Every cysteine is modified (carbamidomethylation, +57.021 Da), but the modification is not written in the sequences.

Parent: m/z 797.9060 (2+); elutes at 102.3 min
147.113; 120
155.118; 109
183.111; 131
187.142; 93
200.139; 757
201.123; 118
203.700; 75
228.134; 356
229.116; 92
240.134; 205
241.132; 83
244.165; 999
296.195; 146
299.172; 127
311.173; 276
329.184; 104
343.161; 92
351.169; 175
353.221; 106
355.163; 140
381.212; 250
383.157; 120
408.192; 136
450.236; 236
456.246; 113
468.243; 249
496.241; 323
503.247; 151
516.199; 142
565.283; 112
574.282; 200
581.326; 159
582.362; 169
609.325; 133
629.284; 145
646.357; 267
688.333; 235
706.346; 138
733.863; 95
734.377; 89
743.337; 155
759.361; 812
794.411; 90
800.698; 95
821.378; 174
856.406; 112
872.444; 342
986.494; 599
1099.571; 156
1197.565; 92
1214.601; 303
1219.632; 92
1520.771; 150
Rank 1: D(-h2o)GLLDLNIANAGSDPK
Confidence: 0.85
Molecular formula: C68H111N19O25
Calculated mass: 1593.7998 Da
Error: -1.5 ppm
Explained intensity: 66%
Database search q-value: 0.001
Stretches of unproven order: D1-L4, G12-D14
Identified fragments:
ion	m/z
y1	147.113
LN-CO internal	200.139
LD-CO internal	201.123
LN internal	228.134
LD internal	229.116
a3	240.134
y2	244.165
NIA internal	299.172
DLN internal	343.161
a4	353.221
b4	381.212
LDLN internal	456.246
a5	468.243
b5	496.241
y5	503.247
y6	574.282
a6	581.326
b6	609.325
y7	688.333
b7-NH3	706.346
y8	759.361
y9	872.444
y10	986.494
y11	1099.571
y12-NH3	1197.565
y12	1214.601

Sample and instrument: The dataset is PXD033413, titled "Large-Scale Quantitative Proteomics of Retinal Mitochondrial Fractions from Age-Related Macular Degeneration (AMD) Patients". Sample origin: Homo sapiens. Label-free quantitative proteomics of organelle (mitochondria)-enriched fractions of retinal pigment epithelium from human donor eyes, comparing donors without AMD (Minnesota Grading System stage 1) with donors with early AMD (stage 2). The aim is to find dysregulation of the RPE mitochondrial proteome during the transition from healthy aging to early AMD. Recorded for this sample: material: retinal pigment epithelium, organelle-enriched fraction; clinical group: early AMD (Minnesota Grading System stage 2). The digest was prepared with trypsin. Analysis was carried out on Orbitrap Fusion Lumos.